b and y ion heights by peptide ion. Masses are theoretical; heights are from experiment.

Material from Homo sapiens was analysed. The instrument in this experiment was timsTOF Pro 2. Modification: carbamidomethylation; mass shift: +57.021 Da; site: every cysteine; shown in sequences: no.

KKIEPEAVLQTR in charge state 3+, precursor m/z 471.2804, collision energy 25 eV
257.197 : 19 <b2>; 276.167 : 15 <y2>;
298.692 : 16 <b5++>; 308.692 : 22 <y5++>;
344.211 : 9 <y6++>; 363.213 : 47 <b6++>;
370.281 : 16 <b3>; 398.732 : 25 <b7++>;
404.225 : 59 <y3>; 448.266 : 18 <b8++>;
457.259 : 17 <y8++>; 499.324 : 8 <b4>;
504.808 : 30 <b9++>; 517.309 : 100 <y4>;
568.837 : 18 <b10++>; 596.377 : 37 <b5>;
616.378 : 59 <y5>; 619.361 : 7 <b11++>;
642.370 : 23 <y11++>; 687.415 : 39 <y6>;
725.419 : 20 <b6>; 796.456 : 29 <b7>;
816.457 : 22 <y7>; 895.525 : 25 <b8>;
913.510 : 12 <y8>; 1008.609 : 18 <b9>;
1042.553 : 21 <y9>

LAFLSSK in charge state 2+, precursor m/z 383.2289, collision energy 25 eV
234.145 : 30 <y2>; 321.177 : 30 <y3>;
434.261 : 58 <y4>; 581.329 : 100 <y5>;
652.366 : 85 <y6>

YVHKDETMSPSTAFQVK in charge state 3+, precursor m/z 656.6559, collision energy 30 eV
246.181 : 31 <y2>; 374.240 : 30 <y3>;
400.198 : 52 <b3>; 437.209 : 48 <b7++>;
439.243 : 100 <y8++>; 482.759 : 48 <y9++>;
502.729 : 30 <b8++>; 521.308 : 31 <y4>;
546.245 : 90 <b9++>; 592.345 : 30 <y5>;
594.771 : 29 <b10++>; 638.287 : 15 <b11++>;
663.324 : 35 <y12++>; 693.393 : 27 <y6>;
724.330 : 40 <b13++>; 772.362 : 24 <b6>;
780.425 : 57 <y7>; 784.885 : 35 <y14++>;
797.864 : 12 <b14++>; 853.414 : 34 <y15++>;
861.893 : 24 <b15++>; 873.410 : 24 <b7>;
877.478 : 48 <y8>; 911.427 : 45 <b16++>;
964.510 : 30 <y9>; 1004.451 : 5 <b8>;
1091.483 : 65 <b9>; 1440.667 : 7 <y13>

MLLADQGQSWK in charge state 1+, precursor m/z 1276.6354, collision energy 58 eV
333.192 : 66 <y2>; 420.224 : 36 <y3>;
544.280 : 29 <b5>; 548.283 : 70 <y4>;
605.304 : 39 <y5>; 672.339 : 41 <b6>;
729.360 : 53 <b7>; 733.363 : 100 <y6>;
848.390 : 54 <y7>; 857.419 : 20 <b8>;
919.427 : 20 <y8>; 944.451 : 25 <b9>;
1032.511 : 19 <y9>; 1130.530 : 55 <b10>

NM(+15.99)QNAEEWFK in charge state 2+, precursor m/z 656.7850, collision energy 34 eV
262.086 : 99 <b2>; 294.181 : 67 <y2>;
390.144 : 24 <b3>; 480.261 : 75 <y3>;
504.187 : 32 <b4>; 575.224 : 30 <b5>;
609.303 : 51 <y4>; 704.267 : 32 <b6>;
738.346 : 100 <y5>; 809.383 : 94 <y6>;
833.309 : 6 <b7>; 923.426 : 95 <y7>;
1019.389 : 63 <b8>; 1051.484 : 99 <y8>;
1166.457 : 25 <b9>

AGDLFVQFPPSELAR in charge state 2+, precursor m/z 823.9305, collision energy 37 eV
504.245 : 61 <b5>; 575.315 : 29 <y5>;
603.314 : 50 <b6>; 672.367 : 31 <y6>;
731.372 : 25 <b7>; 769.420 : 9 <y7>;
878.441 : 37 <b8>; 916.489 : 48 <y8>;
975.493 : 17 <b9>; 1044.547 : 100 <y9>;
1072.546 : 38 <b10>; 1143.616 : 34 <y10>

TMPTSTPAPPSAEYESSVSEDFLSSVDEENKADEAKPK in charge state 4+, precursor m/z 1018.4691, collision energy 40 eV
244.166 : 45 <y2>; 431.196 : 38 <b4>;
518.228 : 31 <b5>; 619.276 : 35 <b6>;
716.328 : 52 <b7>; 780.381 : 54 <y14++>;
787.365 : 72 <b8>; 823.897 : 55 <y15++>;
880.439 : 10 <y16++>; 884.418 : 9 <b9>;
953.973 : 22 <y17++>; 1011.487 : 23 <y18++>;
1076.008 : 80 <y19++>; 1119.524 : 100 <y20++>;
1129.585 : 20 <y10>; 1139.540 : 10 <b12>;
1169.058 : 47 <y21++>; 1212.574 : 46 <y22++>;
1256.090 : 50 <y23++>; 1268.583 : 43 <b13>

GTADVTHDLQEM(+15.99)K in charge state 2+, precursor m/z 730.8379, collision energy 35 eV
294.148 : 74 <y2>; 345.140 : 100 <b4>;
423.191 : 57 <y3>; 444.209 : 29 <b5>;
545.257 : 65 <b6>; 551.249 : 73 <y4>;
664.333 : 67 <y5>; 682.315 : 95 <b7>;
779.360 : 50 <y6>; 797.342 : 73 <b8>;
916.419 : 59 <y7>; 1017.467 : 34 <y8>;
1038.485 : 80 <b10>; 1167.528 : 49 <b11>;
1231.562 : 24 <y10>; 1314.563 : 12 <b12>